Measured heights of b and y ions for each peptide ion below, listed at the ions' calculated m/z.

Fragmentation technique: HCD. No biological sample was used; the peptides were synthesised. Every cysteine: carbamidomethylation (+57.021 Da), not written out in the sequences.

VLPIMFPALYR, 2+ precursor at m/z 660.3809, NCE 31
175.119 3 y1
213.160 9 b2
310.182 1 y5²⁺
310.213 3 b3
338.182 1 y2
522.303 2 y4
554.305 25 y9²⁺
610.847 2 y10²⁺
619.356 56 y5
766.425 41 y6
897.465 100 y7
1010.549 20 y8
1107.602 39 y9

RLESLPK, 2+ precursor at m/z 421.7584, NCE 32
147.113 15 y1
244.166 72 y2
270.192 1 b2
399.235 8 b3
444.282 2 y4
486.267 44 b4
599.351 100 b5

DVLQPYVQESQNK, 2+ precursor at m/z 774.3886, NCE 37
147.113 3 y1
215.103 100 b2
261.156 14 y2
328.187 22 b3
389.214 4 y3
476.246 26 y4
546.770 3 y9²⁺
605.289 14 y5
733.348 12 y6
832.416 13 y7
995.479 6 y8
1092.532 30 y9

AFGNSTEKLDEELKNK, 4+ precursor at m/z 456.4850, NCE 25
147.113 1 y1
219.113 10 b2
251.671 3 y4²⁺
261.156 2 y2
380.714 5 y6²⁺
389.251 3 y3
438.227 2 y7²⁺
478.588 5 y12³⁺
494.769 2 y8²⁺
502.335 3 y4
516.602 6 y13³⁺
535.609 100 y14³⁺
558.817 3 y9²⁺
584.632 39 y15³⁺
596.778 1 b11²⁺
623.338 5 y10²⁺
631.377 2 y5
673.862 11 y11²⁺
717.378 27 y12²⁺
760.420 2 y6
774.399 6 y13²⁺
802.910 7 y14²⁺
875.447 2 y7

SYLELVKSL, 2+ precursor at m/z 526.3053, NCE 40
132.102 12 y1
219.134 19 y2
251.103 97 b2
347.229 100 y3
364.187 17 b3
446.297 24 y4
493.229 9 b4
559.381 17 y5
606.313 2 b5
688.424 18 y6
801.508 9 y7

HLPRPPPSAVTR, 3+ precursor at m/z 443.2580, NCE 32
175.119 5 y1
251.150 29 b2
252.656 2 b4²⁺
301.182 1 b5²⁺
349.708 1 b6²⁺
364.208 4 y7²⁺
412.735 5 y8²⁺
446.272 1 y4
477.269 1 b9²⁺
490.785 2 y9²⁺
533.304 3 y5
539.312 100 y10²⁺
595.854 24 y11²⁺
630.357 5 y6
727.410 3 y7
824.462 26 y8